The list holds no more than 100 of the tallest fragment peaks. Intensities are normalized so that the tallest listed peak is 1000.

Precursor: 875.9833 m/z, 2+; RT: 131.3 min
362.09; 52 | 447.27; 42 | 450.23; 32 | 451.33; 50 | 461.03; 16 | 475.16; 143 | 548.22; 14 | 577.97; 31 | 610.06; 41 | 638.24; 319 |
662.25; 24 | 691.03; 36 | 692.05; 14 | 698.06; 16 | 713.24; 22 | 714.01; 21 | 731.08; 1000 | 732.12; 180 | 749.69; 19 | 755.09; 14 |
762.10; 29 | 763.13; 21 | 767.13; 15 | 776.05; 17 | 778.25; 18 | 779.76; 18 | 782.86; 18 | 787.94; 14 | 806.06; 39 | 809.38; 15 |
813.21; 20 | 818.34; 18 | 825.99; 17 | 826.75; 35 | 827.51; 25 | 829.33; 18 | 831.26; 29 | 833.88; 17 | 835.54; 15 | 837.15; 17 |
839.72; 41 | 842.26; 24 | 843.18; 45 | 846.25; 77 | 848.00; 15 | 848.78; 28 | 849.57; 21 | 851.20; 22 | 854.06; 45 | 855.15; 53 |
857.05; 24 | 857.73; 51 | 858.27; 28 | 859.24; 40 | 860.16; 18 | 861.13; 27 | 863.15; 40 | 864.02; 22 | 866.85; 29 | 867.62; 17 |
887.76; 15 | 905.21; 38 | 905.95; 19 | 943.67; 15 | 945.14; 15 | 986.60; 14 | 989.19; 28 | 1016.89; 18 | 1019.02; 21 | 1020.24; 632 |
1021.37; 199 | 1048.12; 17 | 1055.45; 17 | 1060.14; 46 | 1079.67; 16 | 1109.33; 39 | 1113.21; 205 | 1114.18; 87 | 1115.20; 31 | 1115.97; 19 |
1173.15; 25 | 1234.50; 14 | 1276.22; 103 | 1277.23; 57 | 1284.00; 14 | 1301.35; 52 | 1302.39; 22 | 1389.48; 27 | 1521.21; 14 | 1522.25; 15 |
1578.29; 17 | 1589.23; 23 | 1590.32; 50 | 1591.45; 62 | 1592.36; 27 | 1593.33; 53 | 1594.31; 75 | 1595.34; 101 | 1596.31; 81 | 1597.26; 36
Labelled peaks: 731.08 y7, 846.25 y8 +D, 1113.21 y11 +PAV, 1276.22 y12 +Y, 1389.48 y13 +I, 362.09 b1 +(+304.21)-G, 475.16 b2 +I, 638.24 b3 +Y, 806.06 b5 +PA, 905.21 b6 +V, 1020.24 b7 +D, 1301.35 b10 +PLA, 713.24 y7-H2O, 610.06 a3, 866.85 precursor-H2O²⁺, 732.12 y7+i, 1021.37 b7+i, 1114.18 y11+i, 1277.23 y12+i, 1302.39 b10+i
Best hit: (+304.21)-GIYPAVDPLASTSR
Confidence: confident, 99%
Also possible: none
Modifications: a TMTpro tag on the N-terminus; Precursor error: -3.7 ppm; Share of listed intensity explained: 60%; Backbone bonds with an ion: 7 of 13; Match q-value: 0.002; Order not shown by the fragments: P4-A5, P8-A10, S11-R14

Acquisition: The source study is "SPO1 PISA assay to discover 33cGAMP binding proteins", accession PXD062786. Taxon: Bacillus phage SPO1. Infected lysate plus ligand (200 µM) heated 48–58 °C; soluble fraction reduced, alkylated, precipitated, trypsin/LysC digested, TMTpro 16-plex labelled, pooled, high-pH fractionated (6); Orbitrap Eclipse with FAIMS, 180-min nanoLC, SPS-MS3 quantification. Proteins were subjected to digestion with trypsin. Instrument: Orbitrap Eclipse, CID. Expect fragment mass errors of up to 0.5 m/z.